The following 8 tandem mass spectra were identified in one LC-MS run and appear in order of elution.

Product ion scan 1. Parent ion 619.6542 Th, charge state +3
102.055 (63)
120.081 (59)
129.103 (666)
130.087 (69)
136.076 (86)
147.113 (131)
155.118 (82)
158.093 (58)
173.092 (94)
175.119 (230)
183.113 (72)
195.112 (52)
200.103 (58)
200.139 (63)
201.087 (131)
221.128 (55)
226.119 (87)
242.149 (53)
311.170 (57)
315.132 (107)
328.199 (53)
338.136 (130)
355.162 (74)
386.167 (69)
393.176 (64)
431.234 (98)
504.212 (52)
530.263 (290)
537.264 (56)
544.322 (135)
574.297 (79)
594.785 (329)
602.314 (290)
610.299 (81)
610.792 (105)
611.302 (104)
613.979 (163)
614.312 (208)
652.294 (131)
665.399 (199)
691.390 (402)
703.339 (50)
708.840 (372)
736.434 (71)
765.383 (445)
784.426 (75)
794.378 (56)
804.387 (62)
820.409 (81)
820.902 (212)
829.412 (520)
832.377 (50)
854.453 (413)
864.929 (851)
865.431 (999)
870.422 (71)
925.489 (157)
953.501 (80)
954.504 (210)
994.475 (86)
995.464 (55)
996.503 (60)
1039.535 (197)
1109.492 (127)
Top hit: KAQIIDEAREEAQAER
Confidence in the match: 99%
Bonds covered: 11 of 15 | Organism: Vibrio cholerae
Labelled peaks:
102.055 (63) imm(E)
120.081 (59) ?
129.103 (666) ?
130.087 (69) ?
136.076 (86) ?
147.113 (131) ?
155.118 (82) ?
158.093 (58) y1-NH3
173.092 (94) ?
175.119 (230) y1
183.113 (72) b2-NH3
195.112 (52) ?
200.103 (58) ?
200.139 (63) b2
201.087 (131) ?
221.128 (55) ?
226.119 (87) ?
242.149 (53) ?
311.170 (57) b3-NH3
315.132 (107) ?
328.199 (53) b3
338.136 (130) ?
355.162 (74) ?
386.167 (69) ?
393.176 (64) ?
431.234 (98) ?
504.212 (52) ?
530.263 (290) y9++
537.264 (56) ?
544.322 (135) ?
574.297 (79) y5
594.785 (329) y10++
602.314 (290) ?
610.299 (81) ?
610.792 (105) ?
611.302 (104) ?
613.979 (163) precursor-NH3+++
614.312 (208) precursor-NH3+++ 13C
652.294 (131) y11++
665.399 (199) ?
691.390 (402) ?
703.339 (50) y6
708.840 (372) y12++
736.434 (71) ?
765.383 (445) y13++
784.426 (75) ?
794.378 (56) ?
804.387 (62) ?
820.409 (81) y14-H2O++
820.902 (212) y14-NH3++
829.412 (520) y14++
832.377 (50) y7
854.453 (413) ?
864.929 (851) y15++
865.431 (999) y15++ 13C
870.422 (71) ?
925.489 (157) ?
953.501 (80) ?
954.504 (210) ?
994.475 (86) ?
995.464 (55) ?
996.503 (60) ?
1039.535 (197) ?
1109.492 (127) ?

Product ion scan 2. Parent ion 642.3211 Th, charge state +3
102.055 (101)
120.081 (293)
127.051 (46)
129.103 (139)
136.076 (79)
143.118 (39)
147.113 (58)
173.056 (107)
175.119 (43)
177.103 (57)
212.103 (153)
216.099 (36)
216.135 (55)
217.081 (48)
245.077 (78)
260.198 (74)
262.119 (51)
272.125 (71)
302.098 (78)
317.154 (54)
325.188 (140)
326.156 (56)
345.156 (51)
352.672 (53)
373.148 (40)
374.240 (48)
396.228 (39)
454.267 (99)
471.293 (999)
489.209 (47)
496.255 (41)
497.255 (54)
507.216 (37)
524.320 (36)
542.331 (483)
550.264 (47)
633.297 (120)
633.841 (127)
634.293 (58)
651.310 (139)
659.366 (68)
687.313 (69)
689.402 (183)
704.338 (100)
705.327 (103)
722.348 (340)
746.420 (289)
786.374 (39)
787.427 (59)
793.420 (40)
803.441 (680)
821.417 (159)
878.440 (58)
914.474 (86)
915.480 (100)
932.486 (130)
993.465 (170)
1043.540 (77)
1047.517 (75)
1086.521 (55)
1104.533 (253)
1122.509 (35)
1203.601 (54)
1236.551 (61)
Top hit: SKGYNTAVGDEGGFAPNLK
Confidence in the match: 99%
Bonds covered: 15 of 18 | Organism: Vibrio cholerae
Labelled peaks:
102.055 (101) imm(E)
120.081 (293) imm(F)
127.051 (46) ?
129.103 (139) y1-H2O
136.076 (79) imm(Y)
143.118 (39) ?
147.113 (58) y1
173.056 (107) int(GD)
175.119 (43) ?
177.103 (57) ?
212.103 (153) int(PN)
216.099 (36) int(NT)
216.135 (55) b2
217.081 (48) int(DE-CO)
245.077 (78) int(DE)
260.198 (74) y2
262.119 (51) int(GGF)
272.125 (71) int(VGD)
302.098 (78) int(GDE)
317.154 (54) b6-H2O++
325.188 (140) int(PNL)
326.156 (56) b6++
345.156 (51) ?
352.672 (53) b7-H2O++
373.148 (40) ?
374.240 (48) y3
396.228 (39) int(APNL)
454.267 (99) y4-NH3
471.293 (999) y4
489.209 (47) ?
496.255 (41) ?
497.255 (54) ?
507.216 (37) ?
524.320 (36) ?
542.331 (483) y5
550.264 (47) b5
633.297 (120) b6-H2O
633.841 (127) ?
634.293 (58) ?
651.310 (139) b6
659.366 (68) ?
687.313 (69) ?
689.402 (183) y6
704.338 (100) b7-H2O
705.327 (103) b7-NH3
722.348 (340) b7
746.420 (289) y7
786.374 (39) ?
787.427 (59) ?
793.420 (40) a8
803.441 (680) y8
821.417 (159) b8
878.440 (58) b9
914.474 (86) y9-H2O
915.480 (100) ?
932.486 (130) y9
993.465 (170) b10
1043.540 (77) ?
1047.517 (75) y10
1086.521 (55) y11-H2O
1104.533 (253) y11
1122.509 (35) b11
1203.601 (54) y12
1236.551 (61) b13
Likely interfering peptide: QLQQQGWQIR (2+, m/z 642.85): y1 175.12, y5 659.37, y6 787.43, y7 915.48, y8 1043.54

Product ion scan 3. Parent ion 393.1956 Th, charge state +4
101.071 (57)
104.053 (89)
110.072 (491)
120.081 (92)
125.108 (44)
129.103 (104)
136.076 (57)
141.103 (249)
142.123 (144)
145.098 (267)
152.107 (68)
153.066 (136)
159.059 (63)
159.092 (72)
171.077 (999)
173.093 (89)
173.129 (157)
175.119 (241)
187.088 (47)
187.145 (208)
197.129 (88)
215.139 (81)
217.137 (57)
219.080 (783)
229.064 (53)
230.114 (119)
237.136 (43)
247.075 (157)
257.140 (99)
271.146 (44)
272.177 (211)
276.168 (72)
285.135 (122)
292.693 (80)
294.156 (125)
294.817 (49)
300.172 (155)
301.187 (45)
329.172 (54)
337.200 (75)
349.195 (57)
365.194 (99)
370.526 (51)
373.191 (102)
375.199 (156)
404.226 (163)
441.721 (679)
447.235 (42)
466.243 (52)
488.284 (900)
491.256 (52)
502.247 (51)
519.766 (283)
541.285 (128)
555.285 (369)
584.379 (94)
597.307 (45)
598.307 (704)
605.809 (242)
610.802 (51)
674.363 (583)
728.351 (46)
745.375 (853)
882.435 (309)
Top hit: DMLTAGVHFGHQTR
Confidence in the match: 99%
Bonds covered: 12 of 13 | Organism: Vibrio cholerae
Labelled peaks:
101.071 (57) imm(Q)
104.053 (89) imm(M)
110.072 (491) imm(H)
120.081 (92) imm(F)
125.108 (44) ?
129.103 (104) ?
136.076 (57) ?
141.103 (249) ?
142.123 (144) ?
145.098 (267) int(TA-CO)
152.107 (68) ?
153.066 (136) ?
159.059 (63) ?
159.092 (72) ?
171.077 (999) ?
173.093 (89) int(TA)
173.129 (157) ?
175.119 (241) y1
187.088 (47) ?
187.145 (208) int(LT-CO)
197.129 (88) int(LT-H2O)
215.139 (81) int(LT)
217.137 (57) ?
219.080 (783) a2
229.064 (53) b2-H2O
230.114 (119) int(QT)
237.136 (43) int(VH)
247.075 (157) b2
257.140 (99) int(HF-CO)
271.146 (44) y4++
272.177 (211) ?
276.168 (72) y2
285.135 (122) int(HF)
292.693 (80) ?
294.156 (125) int(GVH)
294.817 (49) y7+++
300.172 (155) ?
301.187 (45) ?
329.172 (54) ?
337.200 (75) ?
349.195 (57) ?
365.194 (99) int(AGVH)
370.526 (51) y10+++
373.191 (102) y6++
375.199 (156) ?
404.226 (163) y3
441.721 (679) y7++
447.235 (42) ?
466.243 (52) ?
488.284 (900) ?
491.256 (52) y8++
502.247 (51) ?
519.766 (283) y9++
541.285 (128) y4
555.285 (369) y10++
584.379 (94) ?
597.307 (45) ?
598.307 (704) y5
605.809 (242) y11++
610.802 (51) ?
674.363 (583) ?
728.351 (46) y6-NH3
745.375 (853) y6
882.435 (309) y7

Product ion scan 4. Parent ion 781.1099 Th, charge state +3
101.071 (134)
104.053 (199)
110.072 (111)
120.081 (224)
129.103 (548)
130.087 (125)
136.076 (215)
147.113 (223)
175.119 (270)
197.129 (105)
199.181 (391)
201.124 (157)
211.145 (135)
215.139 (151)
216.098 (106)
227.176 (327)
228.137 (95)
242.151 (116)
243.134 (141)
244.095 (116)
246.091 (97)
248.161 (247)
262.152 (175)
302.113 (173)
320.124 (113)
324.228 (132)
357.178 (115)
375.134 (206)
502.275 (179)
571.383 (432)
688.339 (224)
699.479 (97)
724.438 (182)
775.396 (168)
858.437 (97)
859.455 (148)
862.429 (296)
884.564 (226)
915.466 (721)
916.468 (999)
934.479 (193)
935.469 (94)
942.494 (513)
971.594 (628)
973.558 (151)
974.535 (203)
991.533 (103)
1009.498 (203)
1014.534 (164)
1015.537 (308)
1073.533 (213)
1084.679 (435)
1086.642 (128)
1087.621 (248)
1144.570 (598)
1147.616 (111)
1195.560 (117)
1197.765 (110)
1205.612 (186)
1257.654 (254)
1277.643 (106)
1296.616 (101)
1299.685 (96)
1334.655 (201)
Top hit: KLLENAASDMAIISGQKPLITK
Confidence in the match: 90%
Bonds covered: 10 of 21 | Organism: Vibrio cholerae
Labelled peaks:
101.071 (134) imm(Q)
104.053 (199) imm(M)
110.072 (111) ?
120.081 (224) ?
129.103 (548) y1-H2O
130.087 (125) y1-NH3
136.076 (215) ?
147.113 (223) y1
175.119 (270) ?
197.129 (105) ?
199.181 (391) ?
201.124 (157) ?
211.145 (135) ?
215.139 (151) ?
216.098 (106) ?
227.176 (327) ?
228.137 (95) ?
242.151 (116) ?
243.134 (141) ?
244.095 (116) ?
246.091 (97) ?
248.161 (247) y2
262.152 (175) ?
302.113 (173) ?
320.124 (113) ?
324.228 (132) int(PLI)
357.178 (115) int(LEN)
375.134 (206) ?
502.275 (179) ?
571.383 (432) y5
688.339 (224) ?
699.479 (97) y6
724.438 (182) ?
775.396 (168) ?
858.437 (97) ?
859.455 (148) ?
862.429 (296) ?
884.564 (226) y8
915.466 (721) ?
916.468 (999) ?
934.479 (193) ?
935.469 (94) ?
942.494 (513) b9
971.594 (628) y9
973.558 (151) ?
974.535 (203) ?
991.533 (103) ?
1009.498 (203) ?
1014.534 (164) ?
1015.537 (308) ?
1073.533 (213) b10
1084.679 (435) y10
1086.642 (128) ?
1087.621 (248) ?
1144.570 (598) b11
1147.616 (111) ?
1195.560 (117) ?
1197.765 (110) y11
1205.612 (186) ?
1257.654 (254) b12
1277.643 (106) ?
1296.616 (101) ?
1299.685 (96) ?
1334.655 (201) ?

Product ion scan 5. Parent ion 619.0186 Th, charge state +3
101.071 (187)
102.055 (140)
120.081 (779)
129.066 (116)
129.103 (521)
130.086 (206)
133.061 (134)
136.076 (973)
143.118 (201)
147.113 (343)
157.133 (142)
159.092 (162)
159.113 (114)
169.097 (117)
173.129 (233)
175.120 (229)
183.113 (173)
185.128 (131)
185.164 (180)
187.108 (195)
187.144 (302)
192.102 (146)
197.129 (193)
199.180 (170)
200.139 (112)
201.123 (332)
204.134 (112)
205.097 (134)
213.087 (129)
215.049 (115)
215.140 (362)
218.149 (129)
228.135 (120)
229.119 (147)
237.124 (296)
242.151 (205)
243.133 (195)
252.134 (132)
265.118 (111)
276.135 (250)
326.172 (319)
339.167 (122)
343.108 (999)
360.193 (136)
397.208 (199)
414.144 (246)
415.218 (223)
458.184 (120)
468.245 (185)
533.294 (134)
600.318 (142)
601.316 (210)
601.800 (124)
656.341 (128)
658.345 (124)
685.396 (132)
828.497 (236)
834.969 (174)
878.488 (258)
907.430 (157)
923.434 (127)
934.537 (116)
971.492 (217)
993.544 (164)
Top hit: VSADLQTIIDNLAAVRR
Confidence in the match: 90%
Bonds covered: 4 of 16 | Organism: Vibrio cholerae
Labelled peaks:
101.071 (187) imm(Q)
102.055 (140) ?
120.081 (779) ?
129.066 (116) ?
129.103 (521) ?
130.086 (206) ?
133.061 (134) ?
136.076 (973) ?
143.118 (201) ?
147.113 (343) ?
157.133 (142) ?
159.092 (162) ?
159.113 (114) a2
169.097 (117) b2-H2O
173.129 (233) ?
175.120 (229) y1
183.113 (173) ?
185.128 (131) ?
185.164 (180) ?
187.108 (195) b2
187.144 (302) ?
192.102 (146) ?
197.129 (193) ?
199.180 (170) ?
200.139 (112) ?
201.123 (332) ?
204.134 (112) ?
205.097 (134) ?
213.087 (129) ?
215.049 (115) ?
215.140 (362) ?
218.149 (129) ?
228.135 (120) ?
229.119 (147) ?
237.124 (296) ?
242.151 (205) ?
243.133 (195) ?
252.134 (132) ?
265.118 (111) ?
276.135 (250) ?
326.172 (319) ?
339.167 (122) ?
343.108 (999) ?
360.193 (136) ?
397.208 (199) ?
414.144 (246) ?
415.218 (223) ?
458.184 (120) ?
468.245 (185) b5-H2O
533.294 (134) ?
600.318 (142) ?
601.316 (210) ?
601.800 (124) ?
656.341 (128) ?
658.345 (124) ?
685.396 (132) y12++
828.497 (236) ?
834.969 (174) y15++
878.488 (258) y16++
907.430 (157) ?
923.434 (127) ?
934.537 (116) ?
971.492 (217) ?
993.544 (164) ?

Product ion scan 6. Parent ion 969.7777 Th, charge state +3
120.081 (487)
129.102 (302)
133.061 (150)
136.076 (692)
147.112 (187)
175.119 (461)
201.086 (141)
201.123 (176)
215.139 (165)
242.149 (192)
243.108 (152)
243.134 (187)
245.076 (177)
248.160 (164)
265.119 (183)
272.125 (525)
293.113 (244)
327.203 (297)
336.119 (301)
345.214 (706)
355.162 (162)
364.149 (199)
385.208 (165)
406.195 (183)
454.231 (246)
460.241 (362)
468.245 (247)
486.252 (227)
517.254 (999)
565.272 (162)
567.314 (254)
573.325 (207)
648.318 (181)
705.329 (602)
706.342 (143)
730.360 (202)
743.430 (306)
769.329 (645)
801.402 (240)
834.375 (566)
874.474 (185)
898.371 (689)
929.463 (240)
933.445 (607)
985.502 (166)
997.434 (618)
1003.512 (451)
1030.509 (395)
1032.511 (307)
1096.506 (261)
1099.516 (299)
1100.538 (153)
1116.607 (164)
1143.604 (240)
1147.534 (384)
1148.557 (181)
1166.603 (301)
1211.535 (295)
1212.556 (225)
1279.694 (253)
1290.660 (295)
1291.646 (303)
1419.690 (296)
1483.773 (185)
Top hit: AGEGNYGYNAATGVYGDMIEMGILDPTK
Confidence in the match: 90%
Bonds covered: 10 of 27 | Organism: Vibrio cholerae
Labelled peaks:
120.081 (487) ?
129.102 (302) y1-H2O
133.061 (150) ?
136.076 (692) imm(Y)
147.112 (187) y1
175.119 (461) ?
201.086 (141) ?
201.123 (176) ?
215.139 (165) ?
242.149 (192) ?
243.108 (152) ?
243.134 (187) ?
245.076 (177) ?
248.160 (164) y2
265.119 (183) ?
272.125 (525) ?
293.113 (244) ?
327.203 (297) y3-H2O
336.119 (301) int(YGD)
345.214 (706) y3
355.162 (162) ?
364.149 (199) ?
385.208 (165) ?
406.195 (183) ?
454.231 (246) ?
460.241 (362) y4
468.245 (247) ?
486.252 (227) ?
517.254 (999) ?
565.272 (162) ?
567.314 (254) ?
573.325 (207) y5
648.318 (181) ?
705.329 (602) ?
706.342 (143) ?
730.360 (202) ?
743.430 (306) y7
769.329 (645) ?
801.402 (240) ?
834.375 (566) ?
874.474 (185) y8
898.371 (689) ?
929.463 (240) ?
933.445 (607) ?
985.502 (166) y9-H2O
997.434 (618) ?
1003.512 (451) y9
1030.509 (395) ?
1032.511 (307) ?
1096.506 (261) ?
1099.516 (299) ?
1100.538 (153) ?
1116.607 (164) y10
1143.604 (240) ?
1147.534 (384) ?
1148.557 (181) ?
1166.603 (301) ?
1211.535 (295) ?
1212.556 (225) ?
1279.694 (253) ?
1290.660 (295) ?
1291.646 (303) ?
1419.690 (296) y13
1483.773 (185) ?

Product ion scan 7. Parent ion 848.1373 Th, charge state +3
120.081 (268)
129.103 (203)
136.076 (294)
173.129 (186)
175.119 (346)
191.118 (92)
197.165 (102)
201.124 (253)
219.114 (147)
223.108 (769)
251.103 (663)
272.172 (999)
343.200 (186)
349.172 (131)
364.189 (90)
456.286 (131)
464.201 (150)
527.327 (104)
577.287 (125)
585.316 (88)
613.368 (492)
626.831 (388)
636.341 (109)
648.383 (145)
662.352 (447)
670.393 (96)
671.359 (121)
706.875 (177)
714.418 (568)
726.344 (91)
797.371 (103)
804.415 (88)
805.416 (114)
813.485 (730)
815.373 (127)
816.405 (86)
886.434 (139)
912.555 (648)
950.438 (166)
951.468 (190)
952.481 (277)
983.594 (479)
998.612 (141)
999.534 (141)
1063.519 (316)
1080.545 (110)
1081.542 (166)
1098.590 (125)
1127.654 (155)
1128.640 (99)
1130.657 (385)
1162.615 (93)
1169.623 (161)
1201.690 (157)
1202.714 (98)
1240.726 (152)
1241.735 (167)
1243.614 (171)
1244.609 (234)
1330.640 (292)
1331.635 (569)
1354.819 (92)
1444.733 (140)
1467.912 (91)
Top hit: TVAAIAAGDKEAATAAFAVVTPILDR
Confidence in the match: 99%
Bonds covered: 14 of 25 | Organism: Vibrio cholerae
Labelled peaks:
120.081 (268) imm(F)
129.103 (203) ?
136.076 (294) ?
173.129 (186) a2
175.119 (346) y1
191.118 (92) int(AF-CO)
197.165 (102) ?
201.124 (253) b2
219.114 (147) int(AF)
223.108 (769) ?
251.103 (663) ?
272.172 (999) ?
343.200 (186) b4
349.172 (131) ?
364.189 (90) ?
456.286 (131) b5
464.201 (150) ?
527.327 (104) b6
577.287 (125) ?
585.316 (88) b13++
613.368 (492) y5
626.831 (388) b14-H2O++
636.341 (109) ?
648.383 (145) ?
662.352 (447) b15-H2O++
670.393 (96) ?
671.359 (121) b15++
706.875 (177) b16++
714.418 (568) y6
726.344 (91) ?
797.371 (103) ?
804.415 (88) ?
805.416 (114) ?
813.485 (730) y7
815.373 (127) ?
816.405 (86) ?
886.434 (139) ?
912.555 (648) y8
950.438 (166) ?
951.468 (190) ?
952.481 (277) ?
983.594 (479) y9
998.612 (141) ?
999.534 (141) y20-H2O++
1063.519 (316) ?
1080.545 (110) ?
1081.542 (166) b12-NH3
1098.590 (125) b12
1127.654 (155) ?
1128.640 (99) ?
1130.657 (385) y10
1162.615 (93) ?
1169.623 (161) b13
1201.690 (157) y11
1202.714 (98) ?
1240.726 (152) ?
1241.735 (167) ?
1243.614 (171) ?
1244.609 (234) ?
1330.640 (292) ?
1331.635 (569) ?
1354.819 (92) ?
1444.733 (140) ?
1467.912 (91) ?
Likely interfering peptide: SYISYQFNLLDSDK (2+, m/z 846.91): b2 251.10, y3 349.17, b3 364.19, y4 464.20, y5 577.29, y7 804.42

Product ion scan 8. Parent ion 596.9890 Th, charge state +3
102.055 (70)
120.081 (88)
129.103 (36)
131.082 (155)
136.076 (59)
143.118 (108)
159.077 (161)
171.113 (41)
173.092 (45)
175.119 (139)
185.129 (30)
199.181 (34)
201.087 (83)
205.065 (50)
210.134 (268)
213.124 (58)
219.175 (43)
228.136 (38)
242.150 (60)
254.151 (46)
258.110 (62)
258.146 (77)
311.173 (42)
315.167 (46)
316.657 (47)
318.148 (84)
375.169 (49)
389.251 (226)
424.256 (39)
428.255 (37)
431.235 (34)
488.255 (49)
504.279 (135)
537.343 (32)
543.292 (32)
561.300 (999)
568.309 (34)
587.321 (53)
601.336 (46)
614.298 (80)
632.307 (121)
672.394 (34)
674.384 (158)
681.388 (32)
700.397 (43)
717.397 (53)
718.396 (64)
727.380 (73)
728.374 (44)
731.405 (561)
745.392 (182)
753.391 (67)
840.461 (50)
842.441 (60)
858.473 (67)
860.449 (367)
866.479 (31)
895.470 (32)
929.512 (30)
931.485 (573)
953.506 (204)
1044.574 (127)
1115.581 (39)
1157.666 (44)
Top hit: SAVGLGM[+15.9949]LLAEGIGDTLR
Confidence in the match: 99%
Bonds covered: 14 of 17 | Organism: Vibrio cholerae
Labelled peaks:
102.055 (70) imm(E)
120.081 (88) ?
129.103 (36) ?
131.082 (155) a2
136.076 (59) ?
143.118 (108) int(AV-CO)
159.077 (161) b2
171.113 (41) int(AV)
173.092 (45) int(AE-CO)
175.119 (139) y1
185.129 (30) int(LA)
199.181 (34) ?
201.087 (83) int(AE)
205.065 (50) int(GM[+15.9949])
210.134 (268) ?
213.124 (58) ?
219.175 (43) ?
228.136 (38) int(AVG)
242.150 (60) ?
254.151 (46) ?
258.110 (62) int(AEG)
258.146 (77) b3
311.173 (42) ?
315.167 (46) b4
316.657 (47) ?
318.148 (84) int(LGM[+15.9949])
375.169 (49) int(GLGM[+15.9949])
389.251 (226) y3
424.256 (39) ?
428.255 (37) b5
431.235 (34) int(LGM[+15.9949]L)
488.255 (49) ?
504.279 (135) y4
537.343 (32) ?
543.292 (32) y5-H2O
561.300 (999) y5
568.309 (34) b7-CH4SO
587.321 (53) ?
601.336 (46) ?
614.298 (80) b7-H2O
632.307 (121) b7
672.394 (34) ?
674.384 (158) y6
681.388 (32) ?
700.397 (43) ?
717.397 (53) a8
718.396 (64) ?
727.380 (73) b8-H2O
728.374 (44) ?
731.405 (561) y7
745.392 (182) b8
753.391 (67) ?
840.461 (50) b9-H2O
842.441 (60) y8-H2O
858.473 (67) b9
860.449 (367) y8
866.479 (31) ?
895.470 (32) ?
929.512 (30) b10
931.485 (573) y9
953.506 (204) ?
1044.574 (127) y10
1115.581 (39) b12
1157.666 (44) ?

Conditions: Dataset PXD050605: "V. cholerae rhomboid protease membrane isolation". Material from Vibrio cholerae O1 biovar El Tor str. N16961 was analysed. Sample details: strain: N16961; material: membrane fraction; fraction: gel band 10. Digestion protease: trypsin. The mass spectrometer was Orbitrap Fusion Lumos.